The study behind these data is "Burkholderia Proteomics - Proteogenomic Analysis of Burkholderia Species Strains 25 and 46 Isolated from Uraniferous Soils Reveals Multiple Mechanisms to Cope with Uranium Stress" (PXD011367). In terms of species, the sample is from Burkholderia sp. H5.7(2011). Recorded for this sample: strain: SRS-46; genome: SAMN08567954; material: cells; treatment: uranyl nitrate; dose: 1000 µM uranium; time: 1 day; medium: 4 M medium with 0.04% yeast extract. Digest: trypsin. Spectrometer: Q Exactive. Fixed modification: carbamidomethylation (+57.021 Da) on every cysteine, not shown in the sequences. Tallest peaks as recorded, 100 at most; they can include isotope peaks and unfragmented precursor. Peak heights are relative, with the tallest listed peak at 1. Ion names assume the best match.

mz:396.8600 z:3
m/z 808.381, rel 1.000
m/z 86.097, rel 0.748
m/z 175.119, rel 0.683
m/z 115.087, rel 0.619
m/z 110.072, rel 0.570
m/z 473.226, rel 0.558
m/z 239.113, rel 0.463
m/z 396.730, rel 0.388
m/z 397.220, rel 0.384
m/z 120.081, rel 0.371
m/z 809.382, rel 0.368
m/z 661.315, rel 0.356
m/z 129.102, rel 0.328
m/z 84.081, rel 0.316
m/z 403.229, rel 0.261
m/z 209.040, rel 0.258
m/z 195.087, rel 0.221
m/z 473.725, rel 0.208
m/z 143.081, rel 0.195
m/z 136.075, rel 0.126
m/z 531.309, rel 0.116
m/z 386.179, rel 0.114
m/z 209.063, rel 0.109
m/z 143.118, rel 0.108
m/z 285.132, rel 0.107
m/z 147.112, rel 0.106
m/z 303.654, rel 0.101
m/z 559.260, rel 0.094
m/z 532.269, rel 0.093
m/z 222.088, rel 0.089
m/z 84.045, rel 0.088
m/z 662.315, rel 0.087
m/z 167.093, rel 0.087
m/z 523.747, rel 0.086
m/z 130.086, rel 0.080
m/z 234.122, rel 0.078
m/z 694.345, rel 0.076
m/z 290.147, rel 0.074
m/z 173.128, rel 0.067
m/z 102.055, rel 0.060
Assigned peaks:
- E-H2O immonium, 84.045
- L/I immonium, 86.097
- E immonium, 102.055
- H immonium, 110.072
- a2, 115.087
- F immonium, 120.081
- b2, 143.081
- y1, 175.119
- int TH, 239.113
- int HF, 285.132
- y2, 290.147
- int THF, 386.179
- y3, 403.229
- y7++, 473.226
- y7++ 13C, 473.725
- y8++, 523.747
- y4, 532.269
- y9++, 559.260
- y5, 661.315
- y5 13C, 662.315
- y6, 808.381
- y6 13C, 809.382
Assignment: AATHFEEIDR
Reliability: 99%
Alternative assignments: none found
Modified residues: none
Formula: C51H77N15O18
Monoisotopic mass: 1187.5571 Da
Bonds covered: 9 of 9
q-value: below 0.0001
Precursor neutral mass: 1187.558 Da